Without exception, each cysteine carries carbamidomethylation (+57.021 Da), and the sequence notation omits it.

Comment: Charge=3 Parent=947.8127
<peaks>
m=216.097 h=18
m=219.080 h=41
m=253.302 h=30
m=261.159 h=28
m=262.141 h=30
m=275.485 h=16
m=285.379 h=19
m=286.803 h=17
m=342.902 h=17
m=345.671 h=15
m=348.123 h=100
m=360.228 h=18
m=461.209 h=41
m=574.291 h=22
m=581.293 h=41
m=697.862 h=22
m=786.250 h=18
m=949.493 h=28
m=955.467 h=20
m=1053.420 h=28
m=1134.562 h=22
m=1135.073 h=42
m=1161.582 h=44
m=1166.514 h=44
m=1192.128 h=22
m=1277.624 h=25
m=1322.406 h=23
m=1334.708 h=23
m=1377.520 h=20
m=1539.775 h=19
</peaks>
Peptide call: SMEIILFVIKEFDDPENAVEFLDK 90%
Precursor error: -1.1 ppm; Intensity explained: 43%; Order not shown by the fragments: S1-M2, L6-D14, P15-L22, D23-K24
Ions assigned: 219.080 is b_2+ | 261.159 is int LF | 262.141 is y_2+ | 348.123 is b_3+ | 360.228 is int LFV | 461.209 is b_4+ | 574.291 is b_5+ | 581.293 is y_10++ | 1161.582 is y_10+

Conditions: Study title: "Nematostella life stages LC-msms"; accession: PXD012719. The sample was sourced from Nematostella vectensis. The proteins underwent trypsin digestion. Instrument of acquisition: Q Exactive. Fragment m/z values are singly charged equivalents where a charge could be assigned, and as recorded otherwise.